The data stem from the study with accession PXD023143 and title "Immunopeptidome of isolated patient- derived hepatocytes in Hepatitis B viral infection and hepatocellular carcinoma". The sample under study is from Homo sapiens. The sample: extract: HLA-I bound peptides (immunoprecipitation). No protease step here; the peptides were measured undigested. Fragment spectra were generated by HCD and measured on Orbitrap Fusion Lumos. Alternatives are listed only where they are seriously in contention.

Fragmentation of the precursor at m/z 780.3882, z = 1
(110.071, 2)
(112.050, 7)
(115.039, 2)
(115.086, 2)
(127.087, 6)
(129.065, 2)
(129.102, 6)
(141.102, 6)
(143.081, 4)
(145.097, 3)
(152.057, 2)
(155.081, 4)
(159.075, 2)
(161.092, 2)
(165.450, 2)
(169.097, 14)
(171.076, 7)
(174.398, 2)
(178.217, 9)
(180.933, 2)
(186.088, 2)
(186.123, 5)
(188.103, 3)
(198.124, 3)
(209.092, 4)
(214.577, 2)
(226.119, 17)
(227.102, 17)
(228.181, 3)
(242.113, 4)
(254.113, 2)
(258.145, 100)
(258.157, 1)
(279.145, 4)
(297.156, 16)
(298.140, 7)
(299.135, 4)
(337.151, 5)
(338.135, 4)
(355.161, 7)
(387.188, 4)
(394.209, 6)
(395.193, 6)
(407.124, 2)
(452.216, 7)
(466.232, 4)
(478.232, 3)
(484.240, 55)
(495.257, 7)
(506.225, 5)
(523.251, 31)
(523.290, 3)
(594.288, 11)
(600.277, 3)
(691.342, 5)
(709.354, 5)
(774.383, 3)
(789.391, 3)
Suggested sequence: APQPEPAA
Chance of being right: 99%
Modified residues: none
Chemical formula: C34H53N9O12
Monoisotopic mass: 779.3814 Da
Mass error: -0.6 ppm
Matched intensity: 76%
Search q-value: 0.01
From protein: Cartilage-associated protein (CRTAP, O75718)
Taxon: Homo sapiens
Neutral mass: 779.381 Da
Assigned peaks:
mz,ion
141.10,a2
143.08,y2-H2O
161.09,y2
169.10,b2
198.12,internal PQ-CO
209.09,internal PE-H2O
226.12,internal PQ
227.10,internal PE
258.15,y3
297.16,b3
298.14,internal EPA
337.15,internal QPE-H2O
355.16,internal QPE
387.19,y4
394.21,b4
395.19,internal PEPA
452.22,internal PQPE
466.23,y5-H2O
484.24,y5
495.26,a5
506.23,b5-NH3
523.25,b5
594.29,y6-H2O
691.34,b7
709.35,y7